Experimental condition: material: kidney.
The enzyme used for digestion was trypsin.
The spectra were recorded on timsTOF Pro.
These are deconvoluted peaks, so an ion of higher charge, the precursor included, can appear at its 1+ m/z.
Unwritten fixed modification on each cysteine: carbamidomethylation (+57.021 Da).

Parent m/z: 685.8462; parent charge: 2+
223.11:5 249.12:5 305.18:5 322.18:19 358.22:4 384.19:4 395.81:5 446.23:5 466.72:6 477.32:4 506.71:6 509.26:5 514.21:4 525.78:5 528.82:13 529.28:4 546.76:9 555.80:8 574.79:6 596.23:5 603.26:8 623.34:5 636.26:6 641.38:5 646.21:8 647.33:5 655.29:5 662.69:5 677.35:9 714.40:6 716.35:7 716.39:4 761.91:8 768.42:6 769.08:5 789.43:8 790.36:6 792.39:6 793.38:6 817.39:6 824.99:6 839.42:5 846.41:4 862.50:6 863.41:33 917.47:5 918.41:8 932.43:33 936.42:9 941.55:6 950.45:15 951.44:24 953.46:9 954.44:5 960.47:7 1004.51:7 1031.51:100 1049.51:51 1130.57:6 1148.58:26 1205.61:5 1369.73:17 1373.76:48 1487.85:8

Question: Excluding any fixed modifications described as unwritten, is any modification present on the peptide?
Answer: Reportable modification: yes; hydroxyisobutyrylation on K5.

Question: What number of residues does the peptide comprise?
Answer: Residue count: 12.

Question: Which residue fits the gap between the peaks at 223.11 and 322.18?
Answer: The gap equals 99.07 and corresponds to valine (V), which has a residue mass of 99.07.

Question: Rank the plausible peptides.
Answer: FISDK[hydroxyisobutyryl]DASVVGF
How sure: 0.90

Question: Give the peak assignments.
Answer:
223.11,y2
322.18,y3
677.35,b5
863.41,b7
950.45,b8
1049.51,b9
1148.58,b10
574.79,b10 2+
1205.61,b11
446.23,y8-NH3 2+
546.76,y10-H2O 2+
932.43,b8-H2O
466.72,b8-H2O 2+
1031.51,b9-H2O
1130.57,b10-H2O

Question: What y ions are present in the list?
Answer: y2 and y3.

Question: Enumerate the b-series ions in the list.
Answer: b5, b7, b8, b9, b10 and b11.